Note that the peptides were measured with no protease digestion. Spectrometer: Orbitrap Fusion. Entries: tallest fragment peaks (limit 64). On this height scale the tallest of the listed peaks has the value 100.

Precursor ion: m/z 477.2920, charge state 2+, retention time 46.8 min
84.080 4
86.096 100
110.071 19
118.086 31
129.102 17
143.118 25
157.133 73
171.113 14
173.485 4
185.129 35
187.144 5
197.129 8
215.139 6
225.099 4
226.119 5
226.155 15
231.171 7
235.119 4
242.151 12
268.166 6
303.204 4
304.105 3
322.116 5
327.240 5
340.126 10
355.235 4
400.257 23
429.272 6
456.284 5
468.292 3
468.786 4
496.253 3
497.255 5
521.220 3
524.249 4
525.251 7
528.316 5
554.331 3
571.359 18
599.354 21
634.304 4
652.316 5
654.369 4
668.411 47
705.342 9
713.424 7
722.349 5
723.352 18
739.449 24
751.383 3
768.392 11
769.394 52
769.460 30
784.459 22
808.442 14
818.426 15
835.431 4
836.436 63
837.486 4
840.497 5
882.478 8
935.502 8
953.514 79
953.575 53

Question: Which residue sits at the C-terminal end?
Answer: Valine, written V.

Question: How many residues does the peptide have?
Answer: 10 amino acid residues.

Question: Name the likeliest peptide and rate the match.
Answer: ALGIAQPKGV
Assignment confidence: near certain, 99%
Other candidates: none close

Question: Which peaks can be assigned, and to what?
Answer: Imm-K-NH3 = 84.080 | Imm-L/I = 86.096 | y1 = 118.086 | a2 = 157.133 | b2 = 185.129 | b3 = 242.151 | y3 = 303.204 | a4 = 327.240 | b4 = 355.235 | y4 = 400.257 | parent-H2O^2 = 468.292 | y5 = 528.316 | b6 = 554.331 | y6 = 599.354 | y8 = 769.460 | parent = 953.575
Another precursor seems to contribute: ALDSHPTIV, 2+, precursor 476.76. Ions: y2 = 231.171 | y4 = 429.272 | b5 = 524.249 | b7 = 722.349 | y7 = 768.392 | b8 = 835.431